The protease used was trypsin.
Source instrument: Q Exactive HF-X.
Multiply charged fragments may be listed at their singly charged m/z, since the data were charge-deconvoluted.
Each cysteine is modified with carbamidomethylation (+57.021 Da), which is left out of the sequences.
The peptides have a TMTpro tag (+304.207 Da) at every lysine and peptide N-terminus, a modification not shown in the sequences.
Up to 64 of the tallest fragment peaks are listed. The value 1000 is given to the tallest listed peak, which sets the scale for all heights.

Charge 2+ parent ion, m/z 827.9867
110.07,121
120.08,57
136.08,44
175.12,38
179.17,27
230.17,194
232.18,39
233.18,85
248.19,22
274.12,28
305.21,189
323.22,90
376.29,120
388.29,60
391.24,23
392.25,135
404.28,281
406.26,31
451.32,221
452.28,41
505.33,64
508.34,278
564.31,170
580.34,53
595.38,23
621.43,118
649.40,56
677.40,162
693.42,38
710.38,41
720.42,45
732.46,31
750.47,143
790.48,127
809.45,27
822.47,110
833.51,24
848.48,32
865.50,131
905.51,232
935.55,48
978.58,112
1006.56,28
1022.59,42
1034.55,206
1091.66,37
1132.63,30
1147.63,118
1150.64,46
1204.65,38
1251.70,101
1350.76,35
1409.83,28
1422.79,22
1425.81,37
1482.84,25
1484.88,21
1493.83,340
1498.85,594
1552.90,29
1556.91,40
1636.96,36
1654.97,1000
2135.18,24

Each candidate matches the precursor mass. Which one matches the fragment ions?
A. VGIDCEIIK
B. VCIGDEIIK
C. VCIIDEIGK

Final answer: C, VCIIDEIGK. Ion matches (b and y): 4 for A, 8 for B and 16 for C.

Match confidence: firm
Peak assignments: 305.21 is intact tag | 376.29 is a1 | 404.28 is b1 | 451.32 is y1 | 508.34 is y2 | 564.31 is b2 | 621.43 is y3 | 649.40 is a3 | 677.40 is b3 | 732.46 is y4-H2O | 750.47 is y4 | 790.48 is b4 | 865.50 is y5 | 905.51 is b5 | 978.58 is y6 | 1006.56 is a6 | 1034.55 is b6 | 1091.66 is y7 | 1147.63 is b7 | 1204.65 is b8 | 1251.70 is y8 | 1654.97 is precursor